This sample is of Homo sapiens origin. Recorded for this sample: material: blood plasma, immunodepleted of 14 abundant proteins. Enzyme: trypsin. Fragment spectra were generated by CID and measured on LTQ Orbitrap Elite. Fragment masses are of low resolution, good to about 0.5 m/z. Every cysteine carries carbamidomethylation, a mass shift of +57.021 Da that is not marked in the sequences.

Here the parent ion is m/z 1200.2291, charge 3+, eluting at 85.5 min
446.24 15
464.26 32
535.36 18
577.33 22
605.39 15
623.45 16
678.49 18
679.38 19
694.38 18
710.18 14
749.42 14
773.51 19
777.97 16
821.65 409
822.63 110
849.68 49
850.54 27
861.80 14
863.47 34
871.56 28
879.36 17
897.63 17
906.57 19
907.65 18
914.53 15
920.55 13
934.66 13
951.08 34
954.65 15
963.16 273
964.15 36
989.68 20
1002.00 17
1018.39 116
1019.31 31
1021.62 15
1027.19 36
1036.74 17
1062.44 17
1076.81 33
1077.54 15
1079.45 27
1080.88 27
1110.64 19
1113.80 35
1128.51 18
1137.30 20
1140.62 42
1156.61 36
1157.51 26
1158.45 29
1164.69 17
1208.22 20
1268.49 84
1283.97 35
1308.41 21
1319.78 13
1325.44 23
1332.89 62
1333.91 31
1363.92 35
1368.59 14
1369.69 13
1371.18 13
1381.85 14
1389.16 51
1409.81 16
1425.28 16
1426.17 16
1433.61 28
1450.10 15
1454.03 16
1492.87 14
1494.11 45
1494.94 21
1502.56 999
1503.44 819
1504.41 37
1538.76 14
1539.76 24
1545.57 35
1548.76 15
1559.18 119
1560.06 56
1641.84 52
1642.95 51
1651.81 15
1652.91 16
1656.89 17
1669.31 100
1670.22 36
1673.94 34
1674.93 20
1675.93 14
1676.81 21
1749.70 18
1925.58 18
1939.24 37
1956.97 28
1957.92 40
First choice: TCGYIPELEYGYVQPSVPPYQ(+0.98)HGVSVEVNCR
ID confidence: moderate, 65%
Could also be: TCGYIPELEYGYVQ(+0.98)PSVPPYQHGVSVEVNCR (very low, 20%)
Positional isomers that this scan does not fully resolve.
Fragment annotation, taking the likeliest candidate:
y26^2: 1502.56
b7: 821.65
y17^2: 963.16
y27^2: 1559.18
b7 13C: 822.63
y29^2: 1669.31
y22^2: 1268.49
b17 13C: 1957.92
y10: 1156.61
y7: 863.47
b14: 1673.94
b4-H2O: 464.26
y15^2: 871.56
b17: 1956.97
y10 13C: 1157.51
b5-H2O: 577.33
b14 13C: 1674.93